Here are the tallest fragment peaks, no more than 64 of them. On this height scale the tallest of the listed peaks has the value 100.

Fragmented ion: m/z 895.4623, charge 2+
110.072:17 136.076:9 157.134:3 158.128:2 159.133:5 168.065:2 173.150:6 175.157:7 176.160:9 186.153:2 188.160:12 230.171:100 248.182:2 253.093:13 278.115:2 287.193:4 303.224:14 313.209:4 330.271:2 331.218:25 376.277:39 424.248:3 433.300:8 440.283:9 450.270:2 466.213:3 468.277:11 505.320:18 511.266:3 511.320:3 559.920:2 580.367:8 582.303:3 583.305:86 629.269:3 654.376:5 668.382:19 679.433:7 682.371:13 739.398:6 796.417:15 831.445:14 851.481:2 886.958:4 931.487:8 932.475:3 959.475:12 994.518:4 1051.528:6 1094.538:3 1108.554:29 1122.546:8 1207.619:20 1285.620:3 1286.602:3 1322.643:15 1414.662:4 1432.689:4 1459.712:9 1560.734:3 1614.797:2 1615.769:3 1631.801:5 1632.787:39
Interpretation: (tmt)-THDVGGYYYEK(tmt) 99%
Modified residues: a TMT 6/10/11-plex tag on the N-terminus and a TMT 6/10/11-plex tag on K11; Chemical formula: C77[13C]8H122N16[15N]2O24; Calculated monoisotopic mass: 1788.9088 Da; Mass error: +0.7 ppm; Backbone bonds with an ion: 10 of 10; From protein: Microtubule-associated protein 1B (Map1b, P14873); Precursor neutral mass: 1788.910 Da; Stretches of unproven order: none
Peak annotations:
230.171	whole tag
583.305	b3
376.277	y1
1108.554	y7
331.218	b1
1207.619	y8
668.382	y3
505.320	y2
110.072	immonium H
1322.643	y9
796.417	b6
303.224	a1
831.445	y4
682.371	b4
253.093	HD internal
959.475	b7
468.277	b2
136.076	immonium Y
440.283	a2
1459.712	y10
931.487	a7
1122.546	b8
739.398	b5
1051.528	y6
654.376	a4
886.958	prec-NH3^2
994.518	y5
1414.662	b10
1285.620	b9
278.115	GGY internal
450.270	b2-H2O

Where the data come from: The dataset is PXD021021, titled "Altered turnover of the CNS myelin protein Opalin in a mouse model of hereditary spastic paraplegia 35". Material from Mus musculus was analysed. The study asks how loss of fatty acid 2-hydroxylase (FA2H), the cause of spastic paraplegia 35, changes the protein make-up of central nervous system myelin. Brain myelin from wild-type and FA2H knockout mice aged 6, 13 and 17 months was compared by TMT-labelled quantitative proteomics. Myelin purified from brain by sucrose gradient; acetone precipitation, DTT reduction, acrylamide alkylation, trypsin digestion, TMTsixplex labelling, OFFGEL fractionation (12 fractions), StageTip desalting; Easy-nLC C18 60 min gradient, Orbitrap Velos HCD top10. Conditions of this sample: material: brain myelin; mixed conditions: wild type and FA2H knockout at 6, 13 and 17 months. Proteins were proteolysed with trypsin. The measurements were made on LTQ Orbitrap Velos. Fragment m/z values are singly charged equivalents where a charge could be assigned, and as recorded otherwise.